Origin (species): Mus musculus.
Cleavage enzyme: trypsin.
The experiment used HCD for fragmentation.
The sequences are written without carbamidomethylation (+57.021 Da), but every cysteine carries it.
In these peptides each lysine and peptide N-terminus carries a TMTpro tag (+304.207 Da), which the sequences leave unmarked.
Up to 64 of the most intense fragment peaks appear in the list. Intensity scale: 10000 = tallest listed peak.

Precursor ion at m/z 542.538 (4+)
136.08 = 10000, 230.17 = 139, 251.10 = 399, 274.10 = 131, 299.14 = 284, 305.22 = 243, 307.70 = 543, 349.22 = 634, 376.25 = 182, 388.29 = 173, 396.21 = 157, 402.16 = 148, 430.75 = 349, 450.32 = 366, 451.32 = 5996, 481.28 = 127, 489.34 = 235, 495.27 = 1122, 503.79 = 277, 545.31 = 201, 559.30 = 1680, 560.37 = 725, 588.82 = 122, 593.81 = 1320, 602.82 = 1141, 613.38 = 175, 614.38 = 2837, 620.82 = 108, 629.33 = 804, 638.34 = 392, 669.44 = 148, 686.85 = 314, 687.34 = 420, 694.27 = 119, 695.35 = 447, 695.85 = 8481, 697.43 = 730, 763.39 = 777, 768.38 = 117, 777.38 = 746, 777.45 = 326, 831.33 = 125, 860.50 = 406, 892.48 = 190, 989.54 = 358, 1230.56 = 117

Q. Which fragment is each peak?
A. 136.08 immonium Y, 695.85 b10++, 451.32 y1, 614.38 y2, 559.30 b7++, 593.81 b8-H2O++, 602.82 b8++, 495.27 b6++, 629.33 b9-H2O++, 777.38 b11++, 697.43 b4, 560.37 b3, 349.22 b4++, 307.70 y2++, 687.34 b10-NH3++, 860.50 b5, 638.34 b9++, 989.54 b6, 430.75 b5++, 777.45 y3, 686.85 b10-H2O++, 305.22 tag ion, 489.34 b2, 892.48 y4, 376.25 b1, 669.44 a4, 402.16 internal QSAD, 274.10 internal SAD, 768.38 b11-H2O++

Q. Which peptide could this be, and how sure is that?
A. AIAHYEQSADYYK (0.99)